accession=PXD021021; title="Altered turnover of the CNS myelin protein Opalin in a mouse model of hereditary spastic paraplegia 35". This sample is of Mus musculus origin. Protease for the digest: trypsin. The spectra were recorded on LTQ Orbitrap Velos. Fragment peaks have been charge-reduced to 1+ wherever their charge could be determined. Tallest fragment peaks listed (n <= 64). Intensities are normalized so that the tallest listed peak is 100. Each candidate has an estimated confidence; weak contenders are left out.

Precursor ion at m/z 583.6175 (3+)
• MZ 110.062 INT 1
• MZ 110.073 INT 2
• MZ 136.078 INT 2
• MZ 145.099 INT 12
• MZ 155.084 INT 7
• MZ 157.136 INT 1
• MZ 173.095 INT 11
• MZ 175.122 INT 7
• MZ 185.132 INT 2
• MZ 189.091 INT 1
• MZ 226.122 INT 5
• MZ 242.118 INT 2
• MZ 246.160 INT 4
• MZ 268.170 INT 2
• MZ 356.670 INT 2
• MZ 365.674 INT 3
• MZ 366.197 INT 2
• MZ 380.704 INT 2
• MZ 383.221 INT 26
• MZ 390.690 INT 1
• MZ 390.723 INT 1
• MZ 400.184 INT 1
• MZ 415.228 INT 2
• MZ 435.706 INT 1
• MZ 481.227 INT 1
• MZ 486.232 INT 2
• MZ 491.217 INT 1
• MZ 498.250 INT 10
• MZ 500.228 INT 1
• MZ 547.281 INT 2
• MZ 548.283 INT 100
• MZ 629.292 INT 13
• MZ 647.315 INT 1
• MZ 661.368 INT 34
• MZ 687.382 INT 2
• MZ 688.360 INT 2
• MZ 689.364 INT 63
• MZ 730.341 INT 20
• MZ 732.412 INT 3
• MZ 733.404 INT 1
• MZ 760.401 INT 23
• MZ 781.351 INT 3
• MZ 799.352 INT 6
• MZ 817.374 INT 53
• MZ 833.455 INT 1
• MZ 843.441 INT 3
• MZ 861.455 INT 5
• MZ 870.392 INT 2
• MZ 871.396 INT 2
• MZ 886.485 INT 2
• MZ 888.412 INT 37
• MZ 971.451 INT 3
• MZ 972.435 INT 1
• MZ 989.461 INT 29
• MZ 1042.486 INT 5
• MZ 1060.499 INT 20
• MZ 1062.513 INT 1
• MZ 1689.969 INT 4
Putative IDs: unassigned
Measured neutral mass: 1747.831 Da